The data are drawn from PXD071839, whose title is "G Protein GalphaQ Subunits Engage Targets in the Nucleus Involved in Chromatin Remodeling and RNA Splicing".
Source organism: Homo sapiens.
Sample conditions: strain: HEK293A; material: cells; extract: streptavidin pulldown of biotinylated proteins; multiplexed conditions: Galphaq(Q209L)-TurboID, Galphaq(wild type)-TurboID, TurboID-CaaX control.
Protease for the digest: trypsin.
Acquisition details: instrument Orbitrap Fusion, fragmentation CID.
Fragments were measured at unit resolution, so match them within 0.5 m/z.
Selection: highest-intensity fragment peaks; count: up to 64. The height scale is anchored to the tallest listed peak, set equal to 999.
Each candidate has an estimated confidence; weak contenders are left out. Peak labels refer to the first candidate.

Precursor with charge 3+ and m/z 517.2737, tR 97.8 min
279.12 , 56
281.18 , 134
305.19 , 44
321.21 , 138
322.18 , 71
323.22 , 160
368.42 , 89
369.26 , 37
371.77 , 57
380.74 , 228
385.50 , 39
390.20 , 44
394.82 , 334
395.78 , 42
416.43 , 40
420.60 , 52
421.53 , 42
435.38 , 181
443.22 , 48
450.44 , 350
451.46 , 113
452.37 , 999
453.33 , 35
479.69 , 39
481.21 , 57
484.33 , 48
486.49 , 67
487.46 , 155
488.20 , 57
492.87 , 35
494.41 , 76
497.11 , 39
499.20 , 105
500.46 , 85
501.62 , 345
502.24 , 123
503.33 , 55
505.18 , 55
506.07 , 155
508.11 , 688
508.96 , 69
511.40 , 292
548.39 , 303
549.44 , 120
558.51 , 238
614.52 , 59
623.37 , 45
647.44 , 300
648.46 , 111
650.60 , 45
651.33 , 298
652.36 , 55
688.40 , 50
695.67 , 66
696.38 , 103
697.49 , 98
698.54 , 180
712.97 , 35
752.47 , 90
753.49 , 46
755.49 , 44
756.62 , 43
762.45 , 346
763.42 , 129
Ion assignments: 305.19: y2-NH3; 394.82: b4^2+; 435.38: y3; 450.44: y7^2+; 452.37: b5^2+; 501.62: b6^2+; 511.40: precursor-H2O^3+; 548.39: y4; 549.44: y4 M+1; 558.51: b7^2+; 623.37: a3; 647.44: y5; 648.46: y5 M+1; 651.33: b3; 652.36: b3 M+1; 688.40: b9^2+; 762.45: y6; 763.42: y6 M+1
Possible sequences:
1. [TMTpro]-C[Carbamidomethyl]GEHDVLIFR	0.99
Chemical formula: C62[13C]7H109N17[15N]2O19S
Monoisotopic mass: 1548.8043 Da
Explained intensity: 52%
Bond coverage: 6 of 9
Source protein: Ras GTPase-activating protein nGAP (RASAL2, Q9UJF2)
Residues: 360-369
Taxon: Homo sapiens